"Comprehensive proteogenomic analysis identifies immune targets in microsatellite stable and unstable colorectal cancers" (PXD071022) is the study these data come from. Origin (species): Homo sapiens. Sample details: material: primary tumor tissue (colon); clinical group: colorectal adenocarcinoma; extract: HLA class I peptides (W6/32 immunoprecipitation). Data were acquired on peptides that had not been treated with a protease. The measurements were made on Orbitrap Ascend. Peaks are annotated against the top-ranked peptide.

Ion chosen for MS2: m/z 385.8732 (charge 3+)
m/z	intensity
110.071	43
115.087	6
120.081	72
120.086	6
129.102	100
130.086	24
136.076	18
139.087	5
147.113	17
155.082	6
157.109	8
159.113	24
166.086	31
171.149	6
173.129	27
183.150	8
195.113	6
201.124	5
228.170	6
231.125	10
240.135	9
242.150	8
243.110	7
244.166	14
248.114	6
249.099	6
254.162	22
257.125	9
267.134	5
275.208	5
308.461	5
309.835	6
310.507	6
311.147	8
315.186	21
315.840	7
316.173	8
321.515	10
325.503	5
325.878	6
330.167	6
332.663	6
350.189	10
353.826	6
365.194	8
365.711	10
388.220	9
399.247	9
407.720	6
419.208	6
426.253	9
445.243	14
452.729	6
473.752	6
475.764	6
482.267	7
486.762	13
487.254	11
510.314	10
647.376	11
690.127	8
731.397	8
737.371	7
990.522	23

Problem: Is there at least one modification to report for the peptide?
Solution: The answer is no.

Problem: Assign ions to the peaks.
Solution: 110.071 is H immonium | 120.081 is F immonium | 166.086 is y1 | 254.162 is b2 | 267.134 is y2 | 315.186 is b5-H2O^2+ | 365.194 is b3-NH3 | 388.220 is b6^2+ | 445.243 is b7^2+ | 486.762 is b8-H2O^2+ | 487.254 is b8-NH3^2+ | 510.314 is b4 | 647.376 is b5 | 990.522 is b8

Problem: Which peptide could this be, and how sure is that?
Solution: RPQKHQNTF
Match confidence: confident
Other possibilities: none in contention